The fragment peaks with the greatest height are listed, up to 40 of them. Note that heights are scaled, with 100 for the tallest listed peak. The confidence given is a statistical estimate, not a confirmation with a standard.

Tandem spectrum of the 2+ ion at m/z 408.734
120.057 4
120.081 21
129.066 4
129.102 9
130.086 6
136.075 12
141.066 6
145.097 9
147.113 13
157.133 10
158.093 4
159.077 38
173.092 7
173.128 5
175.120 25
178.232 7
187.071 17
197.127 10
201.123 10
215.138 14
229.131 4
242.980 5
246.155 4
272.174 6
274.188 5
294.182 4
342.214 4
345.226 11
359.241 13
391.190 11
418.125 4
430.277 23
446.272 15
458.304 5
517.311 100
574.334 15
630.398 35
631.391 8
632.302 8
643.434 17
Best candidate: DALSALAR, 99%
PTMs: none
Chemical formula: C34H61N11O12
Cleavages seen: 6 of 7
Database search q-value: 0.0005
Organism: Mus musculus
Precursor neutral mass: 815.453 Da
Stretches of unproven order: D1-A2
Annotation: 158.093: y1-NH3, 159.077: a2, 173.128: internal-LS-CO, 175.120: y1, 187.071: b2, 201.123: internal-LS, 229.131: y2-NH3, 246.155: y2, 342.214: y3-NH3, 359.241: y3, 430.277: y4, 517.311: y5, 630.398: y6

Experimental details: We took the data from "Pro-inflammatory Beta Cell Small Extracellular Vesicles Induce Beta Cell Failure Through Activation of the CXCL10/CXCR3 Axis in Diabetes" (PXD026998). This one is from Mus musculus. Experimental condition: strain: MIN6; material: small extracellular vesicles from beta cells; treatment: pro-inflammatory cytokines. The protein sample was treated with trypsin for digestion. Tandem mass spectra were obtained on Orbitrap Fusion Lumos by means of HCD fragmentation.